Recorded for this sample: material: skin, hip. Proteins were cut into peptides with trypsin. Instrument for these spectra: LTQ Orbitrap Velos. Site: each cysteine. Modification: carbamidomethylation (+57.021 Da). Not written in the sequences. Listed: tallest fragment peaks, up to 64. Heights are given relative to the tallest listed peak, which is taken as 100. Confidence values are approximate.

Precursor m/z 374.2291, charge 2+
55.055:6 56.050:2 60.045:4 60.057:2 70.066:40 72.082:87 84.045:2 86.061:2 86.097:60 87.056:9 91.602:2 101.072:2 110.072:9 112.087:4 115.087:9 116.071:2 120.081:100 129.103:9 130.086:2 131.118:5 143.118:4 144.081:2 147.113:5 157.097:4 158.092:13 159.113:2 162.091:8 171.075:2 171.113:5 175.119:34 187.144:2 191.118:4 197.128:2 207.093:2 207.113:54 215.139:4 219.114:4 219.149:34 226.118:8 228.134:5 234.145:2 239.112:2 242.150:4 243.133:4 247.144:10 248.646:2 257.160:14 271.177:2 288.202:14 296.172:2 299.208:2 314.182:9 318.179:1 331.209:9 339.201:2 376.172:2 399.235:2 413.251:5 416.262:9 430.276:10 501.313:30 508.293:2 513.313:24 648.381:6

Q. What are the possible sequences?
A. VFAVGVR
Confidence in the match: firm, 98%

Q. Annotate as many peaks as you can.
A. 120.081 immonium F, 72.082 immonium V, 219.149 a2, 175.119 y1, 501.313 y5, 257.160 y2-NH3, 158.092 y1-NH3, 430.276 y4, 247.144 b2, 129.103 int VG-CO, 314.182 y3-NH3, 331.209 y3, 648.381 y6, 228.134 int AVG, 413.251 y4-NH3, 171.113 int AV, 143.118 int AV-CO, 157.097 int VG, 112.087 immonium R-NH3, 191.118 int FA-CO, 219.114 int FA, 399.235 b4-H2O, 318.179 b3

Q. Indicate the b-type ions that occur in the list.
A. b2 and b3.

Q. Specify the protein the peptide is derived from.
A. Collagen alpha-3(VI) chain (COL6A3, P12111), residues 1773 to 1779 (not unique: other genes encoding it, 1).